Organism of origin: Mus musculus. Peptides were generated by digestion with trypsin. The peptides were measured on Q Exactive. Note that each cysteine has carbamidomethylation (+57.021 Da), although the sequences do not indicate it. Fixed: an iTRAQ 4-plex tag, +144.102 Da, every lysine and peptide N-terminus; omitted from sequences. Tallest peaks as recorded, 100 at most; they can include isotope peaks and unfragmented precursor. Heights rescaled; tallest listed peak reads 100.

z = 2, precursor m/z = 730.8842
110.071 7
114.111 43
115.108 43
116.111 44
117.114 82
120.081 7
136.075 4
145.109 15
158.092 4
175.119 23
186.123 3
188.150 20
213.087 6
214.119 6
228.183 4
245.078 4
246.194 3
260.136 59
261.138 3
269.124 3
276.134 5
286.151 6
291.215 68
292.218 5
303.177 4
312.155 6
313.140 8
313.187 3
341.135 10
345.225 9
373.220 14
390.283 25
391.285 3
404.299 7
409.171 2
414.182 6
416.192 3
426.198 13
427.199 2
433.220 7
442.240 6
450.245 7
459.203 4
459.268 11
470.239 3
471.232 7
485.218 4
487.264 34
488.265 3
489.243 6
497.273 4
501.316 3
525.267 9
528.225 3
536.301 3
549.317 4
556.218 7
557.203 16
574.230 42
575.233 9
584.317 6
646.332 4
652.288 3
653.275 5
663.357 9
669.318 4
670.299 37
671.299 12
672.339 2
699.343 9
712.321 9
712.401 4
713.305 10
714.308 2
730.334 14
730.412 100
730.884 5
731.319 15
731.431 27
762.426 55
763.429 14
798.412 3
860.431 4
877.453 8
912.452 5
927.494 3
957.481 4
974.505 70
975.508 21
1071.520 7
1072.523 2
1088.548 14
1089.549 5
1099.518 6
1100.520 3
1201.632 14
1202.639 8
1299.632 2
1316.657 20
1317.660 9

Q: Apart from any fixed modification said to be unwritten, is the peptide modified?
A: No, nothing to report.

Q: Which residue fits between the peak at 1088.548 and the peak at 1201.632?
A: The spacing of 113.084 matches leucine or isoleucine (L/I), whose residue mass is 113.084.

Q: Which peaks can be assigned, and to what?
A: 175.119 y1 +R | 303.177 y2 +Q | 450.245 y3 +F | 549.317 y4 +V | 663.357 y5 +N | 762.426 y6 +V | 877.453 y7 +D | 974.505 y8 +P | 1088.548 y9 +N | 1201.632 y10 +L | 260.136 b1 +D | 373.220 b2 +L | 487.264 b3 +N | 584.317 b4 +P | 699.343 b5 +D | 798.412 b6 +V | 912.452 b7 +N | 158.092 y1-NH3 | 286.151 y2-NH3 | 433.220 y3-NH3 | 646.332 y5-NH3 | 860.431 y7-NH3 | 957.481 y8-NH3 | 1071.520 y9-NH3 | 470.239 b3-NH3 | 345.225 a2 | 459.268 a3 | 730.884 precursor^2 | 186.123 int. VN-CO | 213.087 int. PD | 214.119 int. VN | 276.134 int. FQ | 312.155 int. PDV | 313.187 int. VNV | 426.198 int. NPDV | 489.243 int. NVFQ | 525.267 int. PDVNV | 672.339 int. PDVNVF | 120.081 imm(F) | 145.109 cleaved tag | 114.111 reporter ion | 115.108 reporter ion | 116.111 reporter ion | 117.114 reporter ion | 261.138 b1 isotope | 427.199 int. NPDV isotope | 488.265 b3 isotope | 763.429 y6 isotope | 975.508 y8 isotope | 1072.523 y9-NH3 isotope | 1089.549 y9 isotope | 1202.639 y10 isotope

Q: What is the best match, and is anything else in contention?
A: DLNPDVNVFQR
Certainty: confident
Not ruled out: none

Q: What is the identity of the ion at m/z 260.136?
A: Identity of m/z 260.136: b1 - the first residue (D), charge 1+.

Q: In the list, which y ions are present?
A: y1, y2, y3, y4, y5, y6, y7, y8, y9 and y10.

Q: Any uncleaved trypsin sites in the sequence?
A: Zero.

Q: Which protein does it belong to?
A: V-type proton ATPase 116 kDa subunit a 1 (Atp6v0a1, Q9Z1G4), residues 39 to 49.